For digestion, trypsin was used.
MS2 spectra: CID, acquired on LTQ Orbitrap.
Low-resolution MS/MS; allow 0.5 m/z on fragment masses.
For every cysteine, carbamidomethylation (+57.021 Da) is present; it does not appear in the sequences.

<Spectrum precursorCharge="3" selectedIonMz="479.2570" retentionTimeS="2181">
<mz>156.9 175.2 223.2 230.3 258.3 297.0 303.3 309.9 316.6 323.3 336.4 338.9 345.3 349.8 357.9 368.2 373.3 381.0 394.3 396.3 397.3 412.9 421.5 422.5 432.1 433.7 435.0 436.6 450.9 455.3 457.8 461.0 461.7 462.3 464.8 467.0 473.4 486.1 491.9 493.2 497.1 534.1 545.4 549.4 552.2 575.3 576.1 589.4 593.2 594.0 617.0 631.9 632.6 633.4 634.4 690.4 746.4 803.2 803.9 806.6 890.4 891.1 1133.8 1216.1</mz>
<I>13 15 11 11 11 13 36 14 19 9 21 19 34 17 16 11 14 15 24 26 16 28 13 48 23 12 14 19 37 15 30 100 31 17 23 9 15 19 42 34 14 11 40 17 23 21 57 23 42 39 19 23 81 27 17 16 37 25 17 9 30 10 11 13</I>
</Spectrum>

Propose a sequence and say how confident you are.
[Gln->pyro-Glu]-QFSFTPLSIEKR 99%

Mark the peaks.
175.2 y(1)
303.3 y(2)
373.3 y(6)++
473.4 parent-H2O+++
493.2 b(4)
545.4 y(4)
589.4 y(10)++
632.6 y(5)
633.4 y(5) isotope
1133.8 b(10)

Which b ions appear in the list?
b4 and b10.